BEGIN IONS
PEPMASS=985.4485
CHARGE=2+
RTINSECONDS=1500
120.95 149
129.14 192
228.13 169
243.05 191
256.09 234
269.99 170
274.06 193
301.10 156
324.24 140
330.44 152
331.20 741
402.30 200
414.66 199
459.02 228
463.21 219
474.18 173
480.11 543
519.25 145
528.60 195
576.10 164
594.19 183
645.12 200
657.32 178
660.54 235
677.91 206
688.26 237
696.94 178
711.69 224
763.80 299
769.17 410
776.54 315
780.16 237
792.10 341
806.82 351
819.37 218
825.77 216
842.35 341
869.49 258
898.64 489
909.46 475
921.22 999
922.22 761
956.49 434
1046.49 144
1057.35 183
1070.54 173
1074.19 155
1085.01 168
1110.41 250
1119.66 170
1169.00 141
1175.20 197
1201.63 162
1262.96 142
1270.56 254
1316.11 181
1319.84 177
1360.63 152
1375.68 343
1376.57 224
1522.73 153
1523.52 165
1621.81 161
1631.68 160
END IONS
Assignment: SSSADFGTFNSTAHSAAPSK [firm]
PTMs: none; Precursor error: +0.6 ppm; Bond coverage: 9 of 19; Measured neutral mass: 1968.882 Da; Order taken from the database: S3-A4, G7-F9, T12-A16, P18-K20
Fragment assignments: 129.14 [y1-H2O]; 331.20 [y3]; 402.30 [y4]; 688.26 [y14 2+]; 819.37 [y16 2+]; 869.49 [y9]; 898.64 [y18 2+]; 956.49 [y10]; 1070.54 [y11]; 1375.68 [y14]; 1376.57 [y14 iso1]; 1522.73 [y15]; 1621.81 [b17-H2O]

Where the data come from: The material is from Xenopus laevis. Protein digestion was performed with trypsin. Instrument used: Orbitrap Fusion. Fragmentation used: HCD. Fragment tolerance: 0.5 m/z.